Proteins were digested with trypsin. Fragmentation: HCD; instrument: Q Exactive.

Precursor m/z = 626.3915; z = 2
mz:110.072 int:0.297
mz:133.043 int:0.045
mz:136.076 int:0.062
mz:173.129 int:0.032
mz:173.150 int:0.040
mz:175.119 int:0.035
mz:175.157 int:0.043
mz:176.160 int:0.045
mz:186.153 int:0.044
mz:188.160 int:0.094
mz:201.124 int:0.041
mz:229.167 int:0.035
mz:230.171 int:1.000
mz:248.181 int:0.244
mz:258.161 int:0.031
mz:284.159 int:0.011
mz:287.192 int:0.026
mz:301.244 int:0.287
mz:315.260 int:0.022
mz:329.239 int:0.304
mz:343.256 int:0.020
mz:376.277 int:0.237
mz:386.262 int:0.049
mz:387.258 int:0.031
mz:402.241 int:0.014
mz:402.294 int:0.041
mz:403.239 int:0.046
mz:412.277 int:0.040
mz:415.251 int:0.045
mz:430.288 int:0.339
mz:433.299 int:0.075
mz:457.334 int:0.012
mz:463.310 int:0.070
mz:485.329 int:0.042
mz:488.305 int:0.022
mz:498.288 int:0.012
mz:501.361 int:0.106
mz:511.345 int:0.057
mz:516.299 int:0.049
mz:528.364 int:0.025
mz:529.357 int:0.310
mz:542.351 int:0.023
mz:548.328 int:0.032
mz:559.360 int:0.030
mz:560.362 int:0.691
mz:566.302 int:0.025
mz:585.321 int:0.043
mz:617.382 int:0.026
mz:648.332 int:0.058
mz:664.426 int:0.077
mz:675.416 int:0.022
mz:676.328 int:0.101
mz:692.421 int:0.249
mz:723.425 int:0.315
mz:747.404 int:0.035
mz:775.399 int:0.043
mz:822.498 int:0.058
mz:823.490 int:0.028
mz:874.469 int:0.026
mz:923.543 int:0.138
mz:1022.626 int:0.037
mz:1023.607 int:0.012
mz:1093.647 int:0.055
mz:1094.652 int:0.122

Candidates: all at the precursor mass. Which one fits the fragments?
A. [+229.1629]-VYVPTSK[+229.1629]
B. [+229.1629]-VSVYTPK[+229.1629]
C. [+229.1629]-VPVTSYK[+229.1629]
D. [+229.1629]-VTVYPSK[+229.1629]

D

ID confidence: almost certain
Peak annotations:
230.171 → tag ion
560.362 → y3
430.288 → b2
723.425 → y4
529.357 → b3
329.239 → b1
301.244 → a1
692.421 → b4
376.277 → y1
923.543 → y6
501.361 → a3
664.426 → a4
463.310 → y2
136.076 → Y immonium
822.498 → y5
511.345 → b3-H2O
403.239 → y5-NH3^2
201.124 → int. TV
402.294 → a2
412.277 → b2-H2O
173.129 → int. TV-CO
617.382 → p-H2O^2
542.351 → y3-H2O